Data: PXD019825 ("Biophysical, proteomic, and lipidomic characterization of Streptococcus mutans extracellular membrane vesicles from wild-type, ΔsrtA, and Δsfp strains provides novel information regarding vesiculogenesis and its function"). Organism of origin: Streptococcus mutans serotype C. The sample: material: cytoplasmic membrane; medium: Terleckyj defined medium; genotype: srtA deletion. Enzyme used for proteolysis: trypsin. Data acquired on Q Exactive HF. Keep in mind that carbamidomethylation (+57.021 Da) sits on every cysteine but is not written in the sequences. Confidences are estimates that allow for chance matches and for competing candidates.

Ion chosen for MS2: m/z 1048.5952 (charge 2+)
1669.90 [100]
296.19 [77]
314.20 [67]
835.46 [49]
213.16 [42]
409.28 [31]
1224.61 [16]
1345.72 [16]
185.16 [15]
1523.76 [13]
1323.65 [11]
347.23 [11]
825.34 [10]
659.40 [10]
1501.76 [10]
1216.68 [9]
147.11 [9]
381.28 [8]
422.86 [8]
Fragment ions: [(147.11, "y1"), (347.23, "y3"), (659.40, "y6"), (1216.68, "y11"), (1345.72, "y12"), (1669.90, "y16"), (835.46, "y16 2+"), (213.16, "b2"), (314.20, "b3"), (296.19, "b3-H2O"), (409.28, "b4-H2O"), (185.16, "a2")]
Peptide matches:
1) VITLPAGVEVTNKDNVVTVK (0.90)
PTMs: none
Formula: C93H162N24O30
Explained intensity: 85%
Backbone bonds with an ion: 8 of 19
Protein: Large ribosomal subunit protein uL6 (rplF, Q8DS28)
Organism: Streptococcus mutans